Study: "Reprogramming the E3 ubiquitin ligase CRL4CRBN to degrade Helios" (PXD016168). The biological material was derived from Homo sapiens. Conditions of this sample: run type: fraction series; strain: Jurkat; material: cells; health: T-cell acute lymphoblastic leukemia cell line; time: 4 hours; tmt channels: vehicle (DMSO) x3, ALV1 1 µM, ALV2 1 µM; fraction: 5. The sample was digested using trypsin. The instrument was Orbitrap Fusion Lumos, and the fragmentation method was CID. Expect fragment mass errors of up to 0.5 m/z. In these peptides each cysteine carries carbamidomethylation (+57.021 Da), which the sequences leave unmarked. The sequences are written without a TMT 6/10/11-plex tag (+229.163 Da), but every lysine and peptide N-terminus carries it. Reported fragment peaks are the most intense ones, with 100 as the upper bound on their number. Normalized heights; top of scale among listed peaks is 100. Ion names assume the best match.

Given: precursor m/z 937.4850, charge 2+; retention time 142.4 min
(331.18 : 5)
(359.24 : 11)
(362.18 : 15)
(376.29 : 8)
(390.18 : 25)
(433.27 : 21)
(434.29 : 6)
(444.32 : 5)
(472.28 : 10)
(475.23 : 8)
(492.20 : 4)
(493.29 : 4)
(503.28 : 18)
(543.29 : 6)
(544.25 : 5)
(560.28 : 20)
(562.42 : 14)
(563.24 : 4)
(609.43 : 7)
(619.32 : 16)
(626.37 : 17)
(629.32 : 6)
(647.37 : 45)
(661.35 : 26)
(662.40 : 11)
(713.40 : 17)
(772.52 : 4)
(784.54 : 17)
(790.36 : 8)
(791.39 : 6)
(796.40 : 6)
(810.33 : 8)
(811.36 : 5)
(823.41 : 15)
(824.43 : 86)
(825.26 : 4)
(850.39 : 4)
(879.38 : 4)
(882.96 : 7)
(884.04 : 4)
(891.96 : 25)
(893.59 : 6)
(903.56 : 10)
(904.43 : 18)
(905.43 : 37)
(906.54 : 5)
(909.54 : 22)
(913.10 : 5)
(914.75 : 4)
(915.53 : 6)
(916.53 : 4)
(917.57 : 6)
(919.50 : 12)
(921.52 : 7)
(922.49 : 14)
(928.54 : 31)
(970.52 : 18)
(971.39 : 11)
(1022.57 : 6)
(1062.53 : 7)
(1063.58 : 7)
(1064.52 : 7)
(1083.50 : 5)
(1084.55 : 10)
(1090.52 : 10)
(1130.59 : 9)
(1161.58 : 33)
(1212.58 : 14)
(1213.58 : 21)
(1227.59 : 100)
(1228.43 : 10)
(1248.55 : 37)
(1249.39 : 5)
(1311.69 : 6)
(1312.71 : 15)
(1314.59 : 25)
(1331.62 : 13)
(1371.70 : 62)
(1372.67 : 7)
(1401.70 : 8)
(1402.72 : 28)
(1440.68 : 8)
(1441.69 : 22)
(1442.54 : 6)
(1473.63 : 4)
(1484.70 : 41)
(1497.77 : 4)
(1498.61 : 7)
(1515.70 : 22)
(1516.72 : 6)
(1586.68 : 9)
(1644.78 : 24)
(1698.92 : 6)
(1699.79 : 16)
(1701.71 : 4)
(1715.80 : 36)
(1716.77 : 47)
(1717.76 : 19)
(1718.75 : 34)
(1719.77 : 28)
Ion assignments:
626.37	y5
713.40	y6
784.54	y7
970.52	y8
1130.59	y9
1227.59	y10
1314.59	y11
1371.70	y12
1484.70	y13
390.18	b1
503.28	b2
560.28	b3
647.37	b4
904.43	b6
1090.52	b7
1161.58	b8
1248.55	b9
1473.63	b11
1586.68	b12
1699.79	b13
609.43	y5-NH3
543.29	b3-NH3
629.32	b4-H2O
362.18	a1
475.23	a2
619.32	a4
1062.53	a7
928.54	parent-H2O++
971.39	y8 isotope
1228.43	y10 isotope
1249.39	b9 isotope
1372.67	y12 isotope
Sequence: CLGSPCWASPQLLR, near certain
Theoretical neutral mass: 1872.9541 Da
Mass error: +0.7 ppm
Explained intensity: 44%
Bonds covered: 12 of 13
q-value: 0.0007
Protein match: Ribosomal biogenesis protein LAS1L (LAS1L, Q9Y4W2)
Taxon: Homo sapiens
Measured neutral mass: 1872.955 Da
Peptide ends: one end was not made by the enzyme
Stretches of unproven order: P10-Q11